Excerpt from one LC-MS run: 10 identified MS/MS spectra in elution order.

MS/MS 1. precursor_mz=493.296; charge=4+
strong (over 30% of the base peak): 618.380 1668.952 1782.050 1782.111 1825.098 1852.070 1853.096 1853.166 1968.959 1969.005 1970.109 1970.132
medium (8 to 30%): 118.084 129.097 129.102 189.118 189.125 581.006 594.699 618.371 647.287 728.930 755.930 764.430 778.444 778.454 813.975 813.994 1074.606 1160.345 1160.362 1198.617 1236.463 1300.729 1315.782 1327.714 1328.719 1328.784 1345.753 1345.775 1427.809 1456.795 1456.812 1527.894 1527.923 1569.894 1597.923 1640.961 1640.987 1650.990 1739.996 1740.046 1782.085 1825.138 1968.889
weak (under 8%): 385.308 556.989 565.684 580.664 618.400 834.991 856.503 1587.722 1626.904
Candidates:
#1 QARNFERNKAIKVIIAV (0.90)
Elemental formula: C88H152N28O23
Matched intensity: 35%
Bonds covered: 6 of 16
Species: Homo sapiens
Measured neutral mass: 1969.155 Da
Matched peaks:
y1: 118.084
y2: 189.125
b11: 1328.719
b12: 1456.812
b12++: 728.930
b13++: 778.444
b14: 1668.952
b14++: 834.991
b14+++: 556.989
b15: 1782.050
b15+++: 594.699
b16: 1853.096
b16+++: 618.371
y14-NH3: 1597.923
y16-NH3: 1825.098
b10-NH3: 1198.617
b14-H2O: 1650.990
a11: 1300.729
a14: 1640.961

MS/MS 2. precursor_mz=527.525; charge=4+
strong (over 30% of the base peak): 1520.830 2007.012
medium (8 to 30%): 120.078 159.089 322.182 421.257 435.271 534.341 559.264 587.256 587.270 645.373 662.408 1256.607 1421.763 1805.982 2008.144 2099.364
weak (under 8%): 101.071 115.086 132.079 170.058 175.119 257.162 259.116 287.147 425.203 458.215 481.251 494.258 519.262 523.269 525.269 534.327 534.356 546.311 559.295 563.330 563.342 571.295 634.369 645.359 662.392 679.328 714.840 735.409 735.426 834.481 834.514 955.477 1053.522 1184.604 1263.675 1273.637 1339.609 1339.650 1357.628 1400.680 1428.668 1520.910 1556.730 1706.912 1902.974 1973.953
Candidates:
#1 WDRETRSARDTAQIFRV (0.99)
Elemental formula: C90H143N31O28
Matched intensity: 42%
Bonds covered: 8 of 16
Species: Homo sapiens
Measured neutral mass: 2106.071 Da
Matched peaks:
y3: 421.257
y4: 534.341
y5: 662.392
y7: 834.481
y11: 1263.675
y13: 1520.830
y15: 1805.982
b3: 458.215
b4: 587.256
b10+++: 425.203
y2-NH3: 257.162
y5-NH3: 645.373
y16-H2O: 1902.974
b10-NH3: 1256.607
b11-NH3: 1357.628
b11-NH3++: 679.328
b12-NH3: 1428.668
b12-NH3++: 714.840
b13-NH3: 1556.730
a4: 559.264
precursor-NH3++++: 523.269
Q immonium: 101.071
F immonium: 120.078
W immonium: 159.089

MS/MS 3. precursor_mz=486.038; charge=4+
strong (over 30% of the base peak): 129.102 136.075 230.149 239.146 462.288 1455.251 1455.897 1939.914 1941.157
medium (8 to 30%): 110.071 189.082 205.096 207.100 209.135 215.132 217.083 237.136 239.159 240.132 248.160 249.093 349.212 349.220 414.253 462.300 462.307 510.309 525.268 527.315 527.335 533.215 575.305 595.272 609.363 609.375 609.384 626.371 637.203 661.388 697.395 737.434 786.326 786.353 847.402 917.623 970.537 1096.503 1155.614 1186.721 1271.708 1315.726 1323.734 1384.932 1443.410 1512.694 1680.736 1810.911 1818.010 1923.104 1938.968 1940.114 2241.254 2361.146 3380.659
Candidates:
#1 KEGVLVEHVKNVFITKT (0.90)
Elemental formula: C89H149N23O25
Matched intensity: 22%
Bonds covered: 7 of 16
Species: Homo sapiens
Measured neutral mass: 1940.123 Da
Matched peaks:
y2: 248.160
y3: 349.212
y4: 462.288
y5: 609.363
y10: 1186.721
y11: 1315.726
b5: 527.315
b6: 626.371
b2-H2O: 240.132
b5-NH3: 510.309
b7-H2O: 737.434
a2: 230.149
H immonium: 110.071

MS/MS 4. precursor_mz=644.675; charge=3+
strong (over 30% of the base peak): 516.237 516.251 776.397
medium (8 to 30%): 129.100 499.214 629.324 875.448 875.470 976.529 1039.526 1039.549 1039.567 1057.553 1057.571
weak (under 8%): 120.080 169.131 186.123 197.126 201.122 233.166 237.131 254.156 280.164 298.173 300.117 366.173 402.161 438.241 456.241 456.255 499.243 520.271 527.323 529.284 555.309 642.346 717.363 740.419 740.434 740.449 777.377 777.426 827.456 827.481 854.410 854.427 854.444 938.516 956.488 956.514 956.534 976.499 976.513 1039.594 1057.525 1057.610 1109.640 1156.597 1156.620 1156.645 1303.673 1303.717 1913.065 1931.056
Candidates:
#1 GKPVTTGVSETVFLPRED (0.90)
Elemental formula: C85H138N22O29
Matched intensity: 59%
Bonds covered: 8 of 17
Species: Homo sapiens
Measured neutral mass: 1931.003 Da
Matched peaks:
y4: 516.237
y5: 629.324
y6: 776.397
y7: 875.470
y7++: 438.241
y8: 976.513
b2: 186.123
b8: 740.434
b9: 827.456
b10: 956.514
b11: 1057.553
b11++: 529.284
b12: 1156.620
b13: 1303.673
y3-NH3: 402.161
y4-NH3: 499.214
b10-H2O: 938.516
b11-H2O: 1039.549
b11-H2O++: 520.271
PV-CO internal: 169.131
PV internal: 197.126
VT internal: 201.122
PVT-H2O internal: 280.164
PVT internal: 298.173
PVTTG internal: 456.241
PVTTGV internal: 555.309
F immonium: 120.080

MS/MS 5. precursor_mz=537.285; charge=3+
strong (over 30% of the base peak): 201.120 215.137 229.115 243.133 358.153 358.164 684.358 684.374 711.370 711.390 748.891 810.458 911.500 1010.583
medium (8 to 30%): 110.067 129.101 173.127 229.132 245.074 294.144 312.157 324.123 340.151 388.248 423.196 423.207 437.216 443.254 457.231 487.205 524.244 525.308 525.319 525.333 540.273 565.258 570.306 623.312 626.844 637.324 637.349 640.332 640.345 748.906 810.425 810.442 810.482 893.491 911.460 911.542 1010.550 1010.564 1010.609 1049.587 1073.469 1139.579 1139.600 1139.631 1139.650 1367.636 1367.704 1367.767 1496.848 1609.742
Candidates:
#1 LEDLEVTVADHIQK (0.99)
Elemental formula: C70H116N18O25
Matched intensity: 56%
Bonds covered: 11 of 13
Species: Homo sapiens
Measured neutral mass: 1608.833 Da
Matched peaks:
y3: 388.248
y4: 525.319
y5: 640.345
y6: 711.370
y7: 810.442
y8: 911.500
y9: 1010.564
y10: 1139.600
y10++: 570.306
y11++: 626.844
y12: 1367.704
y12++: 684.358
y13++: 748.891
b2: 243.133
b3: 358.164
y1-H2O: 129.101
y5-NH3: 623.312
y5-NH3++: 312.157
y8-H2O: 893.491
b3-H2O: 340.151
a2: 215.137
VT-CO internal: 173.127
VT internal: 201.120
DL internal: 229.115
ED internal: 245.074
VADH internal: 423.196
ADHI internal: 437.216
LEVT internal: 443.254
DLEV internal: 457.231
EDLE internal: 487.205

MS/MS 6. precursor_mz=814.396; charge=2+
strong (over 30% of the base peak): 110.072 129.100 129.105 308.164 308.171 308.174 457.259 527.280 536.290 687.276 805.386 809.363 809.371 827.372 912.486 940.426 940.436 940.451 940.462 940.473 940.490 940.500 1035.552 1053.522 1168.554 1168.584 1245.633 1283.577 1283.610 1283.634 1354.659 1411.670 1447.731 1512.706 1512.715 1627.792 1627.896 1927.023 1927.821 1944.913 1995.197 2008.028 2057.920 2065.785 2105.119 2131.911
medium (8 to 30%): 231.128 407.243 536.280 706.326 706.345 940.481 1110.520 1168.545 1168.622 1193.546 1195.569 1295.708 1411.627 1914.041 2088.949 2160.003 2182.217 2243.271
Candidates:
#1 VAHVESTCLLDDAGTP (0.99)
Elemental formula: C68H110N18O26S
Matched intensity: 30%
Bonds covered: 11 of 15
Species: Homo sapiens
Measured neutral mass: 1626.777 Da
Matched peaks:
b3: 308.171
b4: 407.243
b5: 536.280
b8: 827.372
b9: 940.451
b10: 1053.522
b10++: 527.280
b11: 1168.554
b12: 1283.610
b13: 1354.659
b14: 1411.670
b14++: 706.326
b15: 1512.706
b7-H2O: 706.345
b8-H2O: 809.363
b10-H2O: 1035.552
precursor-H2O++: 805.386
H immonium: 110.072

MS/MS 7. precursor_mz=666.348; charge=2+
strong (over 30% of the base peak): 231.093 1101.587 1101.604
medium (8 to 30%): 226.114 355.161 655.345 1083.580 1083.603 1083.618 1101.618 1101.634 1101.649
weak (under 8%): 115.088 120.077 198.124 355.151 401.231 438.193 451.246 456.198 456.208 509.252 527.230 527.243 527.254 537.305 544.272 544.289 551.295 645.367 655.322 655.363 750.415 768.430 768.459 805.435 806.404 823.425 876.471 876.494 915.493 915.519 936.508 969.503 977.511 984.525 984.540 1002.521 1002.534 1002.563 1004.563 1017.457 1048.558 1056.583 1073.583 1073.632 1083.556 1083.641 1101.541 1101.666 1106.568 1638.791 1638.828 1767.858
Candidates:
#1 PQETAKLFSVPD (0.99)
Elemental formula: C60H94N14O20
Matched intensity: 50%
Bonds covered: 9 of 11
Species: Homo sapiens
Measured neutral mass: 1330.681 Da
Matched peaks:
y2: 231.093
y7: 805.435
y8: 876.494
y9: 977.511
y10: 1106.568
b2: 226.114
b3: 355.161
b4: 456.208
b5: 527.243
b6: 655.345
b7: 768.430
b8: 915.493
b9: 1002.521
b10: 1101.587
b10++: 551.295
b4-H2O: 438.193
b5-H2O: 509.252
b7-H2O: 750.415
b9-H2O: 984.525
b10-H2O: 1083.580
a2: 198.124
a10: 1073.583

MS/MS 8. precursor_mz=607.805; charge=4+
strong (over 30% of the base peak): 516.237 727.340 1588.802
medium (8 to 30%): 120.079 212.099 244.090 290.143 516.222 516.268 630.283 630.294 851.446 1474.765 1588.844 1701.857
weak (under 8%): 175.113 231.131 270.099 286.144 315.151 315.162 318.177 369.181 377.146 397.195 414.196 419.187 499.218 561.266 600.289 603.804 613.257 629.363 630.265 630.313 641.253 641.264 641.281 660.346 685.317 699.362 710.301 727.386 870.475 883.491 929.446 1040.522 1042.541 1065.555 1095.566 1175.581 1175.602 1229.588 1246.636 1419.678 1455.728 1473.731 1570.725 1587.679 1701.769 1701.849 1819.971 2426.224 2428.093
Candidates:
#1 AGDVAFVKHSTVFDNLPNPEDR (0.99)
Elemental formula: C107H162N30O35
Matched intensity: 65%
Bonds covered: 12 of 21
Species: Bos taurus
Measured neutral mass: 2427.191 Da
Matched peaks:
y1: 175.113
y2: 290.143
y3: 419.187
y4: 516.237
y5: 630.283
y6: 727.340
b3: 244.090
b5: 414.196
b6: 561.266
b7: 660.346
b14: 1474.765
b15: 1588.802
b16: 1701.857
b16++: 851.446
b17+++: 600.289
y4-NH3: 499.218
y5-NH3: 613.257
y6-NH3: 710.301
b11-H2O: 1095.566
b15-H2O: 1570.725
PN internal: 212.099
DVA internal: 286.144
VAF internal: 318.177
FDN internal: 377.146
F immonium: 120.079

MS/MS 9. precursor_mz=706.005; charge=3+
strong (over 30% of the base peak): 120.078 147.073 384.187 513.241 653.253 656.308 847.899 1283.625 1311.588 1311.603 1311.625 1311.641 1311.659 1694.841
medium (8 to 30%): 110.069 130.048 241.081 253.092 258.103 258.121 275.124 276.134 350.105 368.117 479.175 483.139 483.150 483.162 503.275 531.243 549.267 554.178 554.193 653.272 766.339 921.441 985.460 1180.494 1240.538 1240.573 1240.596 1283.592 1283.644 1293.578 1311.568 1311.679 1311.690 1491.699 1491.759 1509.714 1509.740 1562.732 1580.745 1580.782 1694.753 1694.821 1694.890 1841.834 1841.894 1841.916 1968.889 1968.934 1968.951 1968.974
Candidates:
#1 DDHDAVLRFNGAPTANFQQ (0.99)
Elemental formula: C91H134N28O31
Matched intensity: 44%
Bonds covered: 12 of 18
Species: Homo sapiens
Measured neutral mass: 2114.993 Da
Matched peaks:
y1: 147.073
b3: 368.117
b4: 483.150
b5: 554.178
b6: 653.253
b7: 766.339
b11: 1240.573
b12: 1311.603
b12++: 656.308
b14: 1509.714
b15: 1580.745
b16: 1694.821
b16++: 847.899
b17: 1841.834
b17++: 921.441
b18++: 985.460
y1-NH3: 130.048
y2-NH3: 258.103
b3-H2O: 350.105
b12-H2O: 1293.578
b14-H2O: 1491.699
b15-H2O: 1562.732
a12: 1283.625
PTAN internal: 384.187
H immonium: 110.069
F immonium: 120.078

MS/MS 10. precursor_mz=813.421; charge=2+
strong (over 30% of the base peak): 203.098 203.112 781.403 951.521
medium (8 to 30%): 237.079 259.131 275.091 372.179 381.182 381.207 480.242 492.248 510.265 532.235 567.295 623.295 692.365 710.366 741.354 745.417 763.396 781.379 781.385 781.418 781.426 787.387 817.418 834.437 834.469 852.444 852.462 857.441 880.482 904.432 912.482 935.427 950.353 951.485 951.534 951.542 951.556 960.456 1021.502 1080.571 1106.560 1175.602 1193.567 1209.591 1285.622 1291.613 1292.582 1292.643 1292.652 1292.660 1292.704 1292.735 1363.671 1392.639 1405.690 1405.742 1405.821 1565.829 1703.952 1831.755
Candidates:
#1 APPDVTTVAVEETIPS (0.99)
Elemental formula: C71H116N16O27
Matched intensity: 28%
Bonds covered: 8 of 15
Species: Homo sapiens
Measured neutral mass: 1624.827 Da
Matched peaks:
y2: 203.098
b4: 381.182
b5: 480.242
b8: 781.403
b9: 852.444
b10: 951.521
b11: 1080.571
b12: 1209.591
b8-H2O: 763.396
b9-H2O: 834.437
b13-H2O: 1292.643
b14-H2O: 1405.742

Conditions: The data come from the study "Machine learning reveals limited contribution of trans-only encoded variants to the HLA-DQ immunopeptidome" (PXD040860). The sample was sourced from Homo sapiens. Experimental condition: run type: fraction series; strain: IHW09060; material: HLA-homozygous B lymphoblastoid cells; medium: RPMI with 15% fetal bovine serum and sodium pyruvate; extract: HLA-DQ-bound peptides (SPVL3 antibody affinity eluate); fraction: RP-HPLC fraction 21. The peptides were not produced by a protease digestion step. The data come from TripleTOF 5600.